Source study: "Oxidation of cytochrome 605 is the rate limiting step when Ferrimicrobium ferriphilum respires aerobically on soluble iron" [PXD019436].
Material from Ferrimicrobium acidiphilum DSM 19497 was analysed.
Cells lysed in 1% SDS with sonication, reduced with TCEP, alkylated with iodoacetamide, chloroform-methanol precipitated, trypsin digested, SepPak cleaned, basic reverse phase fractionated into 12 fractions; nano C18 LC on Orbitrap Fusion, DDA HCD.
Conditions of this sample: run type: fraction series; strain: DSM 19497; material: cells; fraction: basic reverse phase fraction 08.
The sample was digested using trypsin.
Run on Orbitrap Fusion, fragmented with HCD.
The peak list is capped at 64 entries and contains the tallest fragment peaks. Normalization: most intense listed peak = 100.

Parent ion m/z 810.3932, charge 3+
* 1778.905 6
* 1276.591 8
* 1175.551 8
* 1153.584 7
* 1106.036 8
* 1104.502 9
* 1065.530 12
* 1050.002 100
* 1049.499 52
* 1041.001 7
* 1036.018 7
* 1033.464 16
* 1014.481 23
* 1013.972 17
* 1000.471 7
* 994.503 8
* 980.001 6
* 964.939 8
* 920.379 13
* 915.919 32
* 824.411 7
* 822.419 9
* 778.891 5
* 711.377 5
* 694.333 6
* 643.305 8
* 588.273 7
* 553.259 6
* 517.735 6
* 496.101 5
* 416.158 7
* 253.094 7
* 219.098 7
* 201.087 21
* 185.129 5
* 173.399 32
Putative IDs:
1) DHYFDELLAATPDRADPVAIEA | very strong, 99%
Chemical formula: C108H161N27O37
Theoretical neutral mass: 2428.1547 Da
Bond coverage: 11 of 21
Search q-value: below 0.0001
Protein: acetate--CoA ligase (acsA1, A0A0D8FU52)
Position in protein: 245-266
Precursor neutral mass: 2428.158 Da
Peptide ends: one end was not made by the enzyme
Peak labels: 185.129 [internal LA]; 201.087 [y2-H2O]; 219.098 [y2]; 253.094 [b2]; 416.158 [b3]; 588.273 [b10^2]; 915.919 [b16^2]; 920.379 [b7]; 1013.972 [b18^2]; 1014.481 [b18^2 iso1]; 1033.464 [b8]; 1049.499 [b19^2]; 1050.002 [b19^2 iso1]; 1104.502 [b9]; 1106.036 [b20^2]; 1153.584 [y11]; 1276.591 [b11]